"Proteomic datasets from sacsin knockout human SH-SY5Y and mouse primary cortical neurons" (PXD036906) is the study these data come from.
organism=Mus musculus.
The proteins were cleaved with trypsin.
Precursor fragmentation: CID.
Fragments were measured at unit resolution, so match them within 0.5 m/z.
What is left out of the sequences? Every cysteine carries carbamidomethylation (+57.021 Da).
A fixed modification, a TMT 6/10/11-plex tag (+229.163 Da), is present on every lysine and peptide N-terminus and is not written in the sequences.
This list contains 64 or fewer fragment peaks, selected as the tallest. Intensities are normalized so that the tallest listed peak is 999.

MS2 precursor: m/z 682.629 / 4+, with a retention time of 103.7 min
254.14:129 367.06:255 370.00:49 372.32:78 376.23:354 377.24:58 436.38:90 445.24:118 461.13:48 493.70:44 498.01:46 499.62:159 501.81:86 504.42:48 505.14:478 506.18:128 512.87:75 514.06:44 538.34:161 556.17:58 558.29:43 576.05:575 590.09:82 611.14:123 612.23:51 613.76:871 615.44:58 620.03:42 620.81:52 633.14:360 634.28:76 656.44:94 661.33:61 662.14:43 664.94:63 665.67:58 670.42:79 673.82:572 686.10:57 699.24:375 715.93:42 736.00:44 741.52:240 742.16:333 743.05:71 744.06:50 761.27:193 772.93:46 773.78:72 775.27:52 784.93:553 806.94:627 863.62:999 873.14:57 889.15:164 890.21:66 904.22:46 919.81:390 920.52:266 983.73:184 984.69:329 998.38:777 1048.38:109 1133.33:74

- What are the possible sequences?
  LHAVCTLSQMLEILQQQEK [0.99]

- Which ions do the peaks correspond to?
  y1 376.23, y1 13C 377.24, y5^2 445.24, y6^2 501.81, y2 505.14, y2 13C 506.18, b7^2 512.87, b8^2 556.17, y7^2 558.29, b9-18^2 611.14, y3 633.14, y3 13C 634.28, b11^2 742.16, y4 761.27, b12^2 806.94, b13^2 863.62, y5 889.15, y5 13C 890.21, b14^2 919.81, b15^2 983.73, b16^2 1048.38